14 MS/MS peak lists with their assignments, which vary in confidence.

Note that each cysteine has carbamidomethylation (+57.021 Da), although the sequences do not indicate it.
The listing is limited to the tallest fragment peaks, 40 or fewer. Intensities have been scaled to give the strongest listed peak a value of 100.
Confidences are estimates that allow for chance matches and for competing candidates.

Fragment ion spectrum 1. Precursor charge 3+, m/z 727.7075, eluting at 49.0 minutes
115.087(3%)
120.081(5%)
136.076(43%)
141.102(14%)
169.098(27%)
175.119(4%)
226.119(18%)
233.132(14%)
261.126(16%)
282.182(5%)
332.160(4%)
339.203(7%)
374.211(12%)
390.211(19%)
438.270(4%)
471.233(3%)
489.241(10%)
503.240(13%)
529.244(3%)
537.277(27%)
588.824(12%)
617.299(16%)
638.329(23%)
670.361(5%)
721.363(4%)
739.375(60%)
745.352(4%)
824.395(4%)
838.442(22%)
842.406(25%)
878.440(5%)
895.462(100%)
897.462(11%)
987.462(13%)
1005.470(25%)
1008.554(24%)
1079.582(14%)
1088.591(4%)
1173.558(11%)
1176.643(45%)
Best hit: M(ox)LLDAGPQYPAIGVTTFGASR
Match probability: 99%
Calculated mass: 2180.0936 Da | Protein's organism: Homo sapiens
Fragment annotation: F immonium 120.081, Y immonium 136.076, int PA-CO 141.102, int PA 169.098, y1 175.119, int PQ 226.119, a2 233.132, b2 261.126, int PAI 282.182, int YPA 332.160, int PAIG 339.203, b3 374.211, y4 390.211, int PAIGV 438.270, b4-H2O 471.233, b4 489.241, y5 537.277, y12²⁺ 588.824, b6 617.299, y6 638.329, y13²⁺ 670.361, y7-H2O 721.363, y7 739.375, b8-H2O 824.395, y8 838.442, b8 842.406, y9-NH3 878.440, y9 895.462, b9-H2O 987.462, b9 1005.470, y10 1008.554, y11 1079.582, b11 1173.558, y12 1176.643

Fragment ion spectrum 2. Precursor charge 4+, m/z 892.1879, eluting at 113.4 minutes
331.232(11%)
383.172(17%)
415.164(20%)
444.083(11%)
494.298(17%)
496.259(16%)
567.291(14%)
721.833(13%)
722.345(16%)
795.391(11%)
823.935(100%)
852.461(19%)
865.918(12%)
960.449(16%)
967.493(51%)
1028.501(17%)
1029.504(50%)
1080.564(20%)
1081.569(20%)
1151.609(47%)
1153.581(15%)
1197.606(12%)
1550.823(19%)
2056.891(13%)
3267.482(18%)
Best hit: MLGFTNHINPAMDFTQTPPGMLALDNMLYLAK
Match probability: 90%
Calculated mass: 3564.7278 Da | Protein's organism: Homo sapiens
Fragment annotation: y3 331.232, int PPGM 383.172, int PAMD 415.164, y4 494.298, int PPGML 496.259, b13²⁺ 721.833, y15²⁺ 823.935, y7 852.461, b17²⁺ 960.449, y8 967.493, b9 1028.501, y9 1080.564, y9+i 1081.569, y10 1151.609

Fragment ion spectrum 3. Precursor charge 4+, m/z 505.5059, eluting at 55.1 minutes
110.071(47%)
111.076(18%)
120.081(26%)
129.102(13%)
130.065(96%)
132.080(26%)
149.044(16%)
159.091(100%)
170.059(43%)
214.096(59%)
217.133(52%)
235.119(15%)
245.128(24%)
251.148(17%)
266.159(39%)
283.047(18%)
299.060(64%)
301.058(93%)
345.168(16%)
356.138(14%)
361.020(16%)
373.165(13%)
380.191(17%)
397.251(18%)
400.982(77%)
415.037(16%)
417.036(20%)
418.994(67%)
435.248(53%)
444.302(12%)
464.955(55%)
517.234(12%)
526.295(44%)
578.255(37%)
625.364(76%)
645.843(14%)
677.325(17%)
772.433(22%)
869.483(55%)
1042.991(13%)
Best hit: WWPHLDDVTPFVELHK
Match probability: 90%
Calculated mass: 2018.0050 Da | Protein's organism: Homo sapiens
Fragment annotation: H immonium 110.071, F immonium 120.081, y1-H2O 129.102, W immonium 159.091, y2-H2O 266.159, a2 345.168, b2 373.165, int ELH 380.191, y3 397.251, y7²⁺ 435.248, y4 526.295, int PHLDD 578.255, y5 625.364, int PHLDDV 677.325, y6 772.433, y7 869.483

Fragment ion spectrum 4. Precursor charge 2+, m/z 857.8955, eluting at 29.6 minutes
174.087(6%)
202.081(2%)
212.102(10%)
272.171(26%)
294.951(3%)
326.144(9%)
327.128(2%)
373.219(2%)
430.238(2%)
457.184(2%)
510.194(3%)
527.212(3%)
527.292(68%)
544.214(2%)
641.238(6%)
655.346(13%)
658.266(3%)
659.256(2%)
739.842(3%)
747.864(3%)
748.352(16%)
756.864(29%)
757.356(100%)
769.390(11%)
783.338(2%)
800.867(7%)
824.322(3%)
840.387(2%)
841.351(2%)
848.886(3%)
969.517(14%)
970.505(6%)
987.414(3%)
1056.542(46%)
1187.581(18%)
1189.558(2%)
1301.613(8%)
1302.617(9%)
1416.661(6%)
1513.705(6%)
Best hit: NSPNN(deam)MSLSNQPGTPR
Match probability: 55%
Alternatives: NSPN(deam)NMSLSNQPGTPR (confidence 45%)
Too few site-determining ions to place the modification firmly.
Protein's organism: Homo sapiens
Fragment annotation (first sequence): a2 174.087, b2 202.081, int PN 212.102, y2 272.171, int PNN(deam) 327.128, y3 373.219, y4 430.238, b5-H2O 510.194, y5 527.292, b6-H2O 641.238, y6 655.346, b6 659.256, y14-H2O²⁺ 748.352, y14²⁺ 757.356, y7 769.390, y15²⁺ 800.867, b8-H2O 841.351, precursor-H2O²⁺ 848.886, y9 969.517, y10 1056.542, y11 1187.581, y12 1302.617, y13 1416.661, y14 1513.705

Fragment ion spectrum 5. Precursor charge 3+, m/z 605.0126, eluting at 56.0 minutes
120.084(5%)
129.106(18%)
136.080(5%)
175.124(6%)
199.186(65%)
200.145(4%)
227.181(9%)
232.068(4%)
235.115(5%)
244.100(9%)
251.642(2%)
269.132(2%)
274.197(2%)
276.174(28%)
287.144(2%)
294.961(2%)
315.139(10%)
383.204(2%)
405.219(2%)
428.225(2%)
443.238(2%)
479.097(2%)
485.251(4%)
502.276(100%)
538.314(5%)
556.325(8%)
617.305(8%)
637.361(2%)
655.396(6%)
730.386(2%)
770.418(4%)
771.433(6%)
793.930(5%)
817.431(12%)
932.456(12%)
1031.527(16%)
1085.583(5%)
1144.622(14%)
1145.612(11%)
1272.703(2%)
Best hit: LLADKKLVDSLDPETR
Match probability: 60%
Fragment annotation: y6 730.386, y14²⁺ 793.930, y11 1272.703

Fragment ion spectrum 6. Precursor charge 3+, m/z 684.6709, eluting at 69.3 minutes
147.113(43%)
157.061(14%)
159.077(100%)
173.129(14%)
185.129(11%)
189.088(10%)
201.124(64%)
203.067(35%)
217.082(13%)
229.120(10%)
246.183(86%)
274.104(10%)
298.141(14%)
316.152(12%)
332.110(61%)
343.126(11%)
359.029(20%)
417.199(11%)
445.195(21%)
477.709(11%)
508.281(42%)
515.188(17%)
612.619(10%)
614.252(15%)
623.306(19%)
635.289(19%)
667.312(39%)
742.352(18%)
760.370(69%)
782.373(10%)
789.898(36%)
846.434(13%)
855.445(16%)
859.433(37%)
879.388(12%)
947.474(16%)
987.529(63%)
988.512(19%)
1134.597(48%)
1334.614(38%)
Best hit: SASDLSEDLFKVHDFDVK
Match probability: 99%
Calculated mass: 2050.9848 Da | Protein's organism: Homo sapiens
Fragment annotation: y1 147.113, b2 159.077, int LS-CO 173.129, int SE-CO 189.088, int LS 201.124, int SD 203.067, int SE 217.082, int DL 229.120, y2 246.183, int ASD 274.104, int SDL-H2O 298.141, int SDL 316.152, int SED 332.110, b4-H2O 343.126, int DLSE 445.195, y4 508.281, int HDFD 515.188, y5 623.306, y6-H2O 742.352, y6 760.370, y13²⁺ 789.898, y14²⁺ 846.434, y7 859.433, y16²⁺ 947.474, y8 987.529, y9 1134.597

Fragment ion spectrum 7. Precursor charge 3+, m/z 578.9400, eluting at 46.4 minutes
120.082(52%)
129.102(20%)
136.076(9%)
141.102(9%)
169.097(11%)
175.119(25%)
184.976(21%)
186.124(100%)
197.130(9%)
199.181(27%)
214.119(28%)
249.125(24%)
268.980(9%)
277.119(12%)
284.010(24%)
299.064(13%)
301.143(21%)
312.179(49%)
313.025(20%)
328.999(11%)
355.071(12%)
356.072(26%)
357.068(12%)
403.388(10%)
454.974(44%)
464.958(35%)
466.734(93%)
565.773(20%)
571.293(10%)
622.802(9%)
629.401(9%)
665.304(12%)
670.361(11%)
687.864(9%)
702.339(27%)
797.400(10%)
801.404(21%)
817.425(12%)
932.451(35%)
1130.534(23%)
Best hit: NVFENPTMVQFDHR at M+1
Match probability: 90%
Calculated mass: 1732.7991 Da | Protein's organism: Homo sapiens
Fragment annotation: F immonium 120.082, y1 175.119, a2 186.124, b2 214.119, int FE-CO 249.125, int FE 277.119, y2 312.179, y9²⁺ 565.773, y10²⁺ 622.802, y5 702.339, y6 801.404, y7 932.451, y9 1130.534

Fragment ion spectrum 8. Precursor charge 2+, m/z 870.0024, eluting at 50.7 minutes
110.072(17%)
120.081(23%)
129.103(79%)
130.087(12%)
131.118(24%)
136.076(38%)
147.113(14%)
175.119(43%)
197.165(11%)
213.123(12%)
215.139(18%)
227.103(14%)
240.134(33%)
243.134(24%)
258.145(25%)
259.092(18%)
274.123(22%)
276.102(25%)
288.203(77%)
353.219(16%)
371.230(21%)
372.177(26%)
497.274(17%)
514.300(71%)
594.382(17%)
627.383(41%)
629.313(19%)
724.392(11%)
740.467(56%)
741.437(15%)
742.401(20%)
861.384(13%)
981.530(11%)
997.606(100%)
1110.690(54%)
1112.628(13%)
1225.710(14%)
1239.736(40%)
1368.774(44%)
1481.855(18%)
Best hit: KEIEELKELLPEIR
Match probability: 99%
Calculated mass: 1737.9877 Da | Protein's organism: Homo sapiens
Fragment annotation: y1 175.119, int EI-CO 215.139, int PE 227.103, b2-H2O 240.134, int EI 243.134, b2 258.145, int EE 259.092, y2 288.203, b3-H2O 353.219, b3 371.230, int EIE 372.177, y4-NH3 497.274, y4 514.300, y5 627.383, b5 629.313, b6-H2O 724.392, y6 740.467, y12²⁺ 741.437, b6 742.401, b8-H2O 981.530, y8 997.606, y9 1110.690, b9 1112.628, b10 1225.710, y10 1239.736, y11 1368.774, y12 1481.855

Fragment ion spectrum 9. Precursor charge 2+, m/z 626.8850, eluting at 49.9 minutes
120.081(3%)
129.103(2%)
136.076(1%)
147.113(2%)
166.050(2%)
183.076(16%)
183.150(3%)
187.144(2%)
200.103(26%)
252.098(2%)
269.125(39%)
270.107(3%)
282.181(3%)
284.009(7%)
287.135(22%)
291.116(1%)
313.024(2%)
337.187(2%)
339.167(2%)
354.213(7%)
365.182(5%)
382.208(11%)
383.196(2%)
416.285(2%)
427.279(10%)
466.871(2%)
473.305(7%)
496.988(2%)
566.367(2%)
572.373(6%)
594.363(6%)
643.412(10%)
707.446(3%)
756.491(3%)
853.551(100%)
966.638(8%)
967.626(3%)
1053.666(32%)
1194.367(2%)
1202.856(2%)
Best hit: AQSLPLAVGGVLK
Match probability: 99%
Calculated mass: 1251.7551 Da | Protein's organism: Homo sapiens
Fragment annotation: y1-H2O 129.103, y1 147.113, b2-NH3 183.076, b2 200.103, b3-H2O 269.125, b3-NH3 270.107, int PLA 282.181, b3 287.135, b4-H2O 382.208, b4-NH3 383.196, y4 416.285, y9²⁺ 427.279, y5 473.305, y6 572.373, y7 643.412, y8 756.491, y9 853.551, y10 966.638, y11 1053.666

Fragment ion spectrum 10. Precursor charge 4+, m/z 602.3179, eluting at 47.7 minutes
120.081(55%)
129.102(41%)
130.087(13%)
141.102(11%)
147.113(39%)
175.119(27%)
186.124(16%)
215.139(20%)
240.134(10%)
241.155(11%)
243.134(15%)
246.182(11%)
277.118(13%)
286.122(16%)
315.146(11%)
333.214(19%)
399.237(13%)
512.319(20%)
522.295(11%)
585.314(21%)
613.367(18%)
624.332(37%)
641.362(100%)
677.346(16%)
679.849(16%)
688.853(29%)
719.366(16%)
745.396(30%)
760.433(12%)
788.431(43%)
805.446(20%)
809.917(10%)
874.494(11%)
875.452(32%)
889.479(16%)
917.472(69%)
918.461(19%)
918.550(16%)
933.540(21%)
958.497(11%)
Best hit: IRELEFELEGEQKKNTESVK
Match probability: 99%
Calculated mass: 2405.2438 Da | Protein's organism: Homo sapiens
Fragment annotation: F immonium 120.081, y1-H2O 129.102, y1-NH3 130.087, y1 147.113, int EL-CO 215.139, int EL 243.134, y2 246.182, int EF 277.118, y3 333.214, b3 399.237, b4 512.319, y9-H2O²⁺ 522.295, a5 613.367, y11²⁺ 624.332, b5 641.362, y6 677.346, y12-H2O²⁺ 679.849, y12²⁺ 688.853, y13²⁺ 745.396, a6 760.433, b6 788.431, y7 805.446, y14²⁺ 809.917, a7 889.479, b7 917.472, y8 933.540

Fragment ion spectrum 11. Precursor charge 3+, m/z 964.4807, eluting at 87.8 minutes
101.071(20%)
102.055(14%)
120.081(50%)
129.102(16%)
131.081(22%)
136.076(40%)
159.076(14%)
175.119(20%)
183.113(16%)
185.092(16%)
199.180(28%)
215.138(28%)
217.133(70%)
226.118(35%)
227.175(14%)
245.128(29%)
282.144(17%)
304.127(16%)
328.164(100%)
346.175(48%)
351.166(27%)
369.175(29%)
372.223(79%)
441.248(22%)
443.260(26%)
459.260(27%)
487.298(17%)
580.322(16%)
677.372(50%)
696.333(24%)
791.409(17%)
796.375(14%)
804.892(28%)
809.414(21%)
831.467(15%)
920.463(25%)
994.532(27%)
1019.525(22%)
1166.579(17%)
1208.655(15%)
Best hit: (pyro)-QVASPFTLIIDDPSGNSFVENPHAPQK
Match probability: 90%
Calculated mass: 2890.4137 Da | Protein's organism: Homo sapiens
Fragment annotation: Q immonium 101.071, E immonium 102.055, F immonium 120.081, y1-H2O 129.102, int AS-CO 131.081, int AS 159.076, a2 183.113, int SP 185.092, int LI-CO 199.180, int TL 215.138, int PF-CO 217.133, int PQ 226.118, int LI 227.175, int PF 245.128, b3 282.144, int PFT-H2O 328.164, int PFT 346.175, b4-H2O 351.166, b4 369.175, y3 372.223, y4 443.260, int PFTL 459.260, y5 580.322, y6 677.372, b7-H2O 696.333, y7 791.409, y15-NH3²⁺ 796.375, y15²⁺ 804.892, b8-H2O 809.414, y8 920.463, y9 1019.525

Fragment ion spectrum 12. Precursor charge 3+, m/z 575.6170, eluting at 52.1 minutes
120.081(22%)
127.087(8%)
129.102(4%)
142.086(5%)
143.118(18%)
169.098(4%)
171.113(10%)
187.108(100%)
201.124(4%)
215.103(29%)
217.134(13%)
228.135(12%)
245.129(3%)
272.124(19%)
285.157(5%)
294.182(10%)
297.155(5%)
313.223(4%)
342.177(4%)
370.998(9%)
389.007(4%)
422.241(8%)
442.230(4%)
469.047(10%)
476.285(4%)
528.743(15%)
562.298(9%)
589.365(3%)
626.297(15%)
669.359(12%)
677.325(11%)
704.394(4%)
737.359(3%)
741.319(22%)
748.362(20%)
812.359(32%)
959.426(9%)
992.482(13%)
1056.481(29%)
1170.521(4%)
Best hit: DVGLGINPFADGM(ox)GAFK
Match probability: 99%
Calculated mass: 1723.8240 Da | Protein's organism: Homo sapiens
Fragment annotation: F immonium 120.081, y1-H2O 129.102, int GL-CO 143.118, int GL 171.113, a2 187.108, b2 215.103, int PF-CO 217.134, int IN 228.135, int PF 245.129, b3 272.124, int GIN 285.157, y2 294.182, y4 422.241, b5 442.230, y10²⁺ 528.743, y6-CH4SO 562.298, y6 626.297, b7 669.359, y7-CH4SO 677.325, y7 741.319, y8-CH4SO 748.362, y8 812.359, y9 959.426, y10-CH4SO 992.482, y10 1056.481, y11 1170.521

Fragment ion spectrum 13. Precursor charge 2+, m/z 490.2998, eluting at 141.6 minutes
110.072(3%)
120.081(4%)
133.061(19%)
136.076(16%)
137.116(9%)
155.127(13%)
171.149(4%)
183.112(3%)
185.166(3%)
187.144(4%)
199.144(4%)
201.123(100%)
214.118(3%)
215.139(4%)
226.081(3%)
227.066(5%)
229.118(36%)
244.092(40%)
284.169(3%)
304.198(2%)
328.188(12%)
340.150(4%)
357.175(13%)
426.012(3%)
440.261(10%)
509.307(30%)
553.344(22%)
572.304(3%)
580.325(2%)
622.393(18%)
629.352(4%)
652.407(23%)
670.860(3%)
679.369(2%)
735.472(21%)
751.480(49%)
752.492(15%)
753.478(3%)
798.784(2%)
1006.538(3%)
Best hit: (ac)-WVVPVLPK
Match probability: 55%
Fragment annotation: none

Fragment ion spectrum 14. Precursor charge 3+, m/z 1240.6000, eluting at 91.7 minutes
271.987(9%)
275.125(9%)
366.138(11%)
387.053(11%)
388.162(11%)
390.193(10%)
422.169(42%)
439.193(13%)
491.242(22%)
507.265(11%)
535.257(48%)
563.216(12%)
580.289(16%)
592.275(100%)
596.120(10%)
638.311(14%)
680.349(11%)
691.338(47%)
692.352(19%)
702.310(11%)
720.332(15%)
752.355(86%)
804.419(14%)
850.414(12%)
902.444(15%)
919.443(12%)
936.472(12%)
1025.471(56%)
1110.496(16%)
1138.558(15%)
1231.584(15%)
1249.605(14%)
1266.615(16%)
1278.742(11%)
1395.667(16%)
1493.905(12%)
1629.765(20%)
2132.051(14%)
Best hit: QYFIGVLDIAGFEIFDFNSFEQLCINFTNEK at M+1
Match probability: 90%
Calculated mass: 3717.7701 Da
Fragment annotation: int CIN 388.162, y3 390.193, b3-NH3 422.169, b3 439.193, y4 491.242, b4-NH3 535.257, b5-NH3 592.275, y5 638.311, b6-NH3 691.338, y6 752.355, b7-NH3 804.419, b8-NH3 919.443, b8 936.472, y8 1025.471, y9 1138.558, y10-NH3 1249.605, y10 1266.615, y11 1395.667, y13 1629.765

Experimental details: The material is from Homo sapiens. Protease used: trypsin. These are HCD spectra.